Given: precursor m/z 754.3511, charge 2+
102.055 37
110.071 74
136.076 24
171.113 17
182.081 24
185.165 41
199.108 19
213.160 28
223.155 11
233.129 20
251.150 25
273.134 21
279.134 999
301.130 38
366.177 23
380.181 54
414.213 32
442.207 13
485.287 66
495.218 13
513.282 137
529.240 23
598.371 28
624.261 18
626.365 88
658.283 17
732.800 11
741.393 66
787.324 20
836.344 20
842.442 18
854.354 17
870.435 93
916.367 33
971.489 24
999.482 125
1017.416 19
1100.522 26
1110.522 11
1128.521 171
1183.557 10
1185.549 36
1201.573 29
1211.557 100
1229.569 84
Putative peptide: VIYHLDEEETPY (very high, 99%)
Modifications: none; Elemental formula: C69H98N14O24; Precursor error: -0.1 ppm; Share of listed intensity explained: 91%; Bonds covered: 9 of 11; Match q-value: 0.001; From protein: Segment polarity protein dishevelled homolog DVL-2 (DVL2, O14641); Organism: Homo sapiens; Precursor neutral mass: 1506.688 Da; Specificity: one end was not made by the enzyme
Annotation: 182.081: y1, 279.134: y2, 380.181: y3, 213.160: b2, 513.282: b4, 626.365: b5, 741.393: b6, 870.435: b7, 999.482: b8, 1128.521: b9, 1229.569: b10, 1211.557: b10-H2O, 185.165: a2, 485.287: a4, 598.371: a5, 842.442: a7, 971.489: a8, 1100.522: a9, 1201.573: a10, 171.113: internal-TP-CO, 199.108: internal-TP, 223.155: internal-HL-CO, 251.150: internal-HL, 273.134: internal-YH-CO, 301.130: internal-YH, 366.177: internal-HLD, 414.213: internal-IYH, 495.218: internal-HLDE, 529.240: internal-YHLD, 102.055: immonium E, 110.071: immonium H, 136.076: immonium Y

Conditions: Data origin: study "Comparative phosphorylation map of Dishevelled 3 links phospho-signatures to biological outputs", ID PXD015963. The biological source of the sample is Homo sapiens. Recorded for this sample: strain: HEK293T; material: cells, anti-FLAG immunoprecipitate (DVL3 gel band); genotype: FLAG-DVL3 overexpression; treatment: RIPK4 co-expression; extract: unenriched digest. Proteins were cut into peptides with trypsin. The peptide ions were fragmented by HCD; the mass spectrometer was LTQ Orbitrap Elite.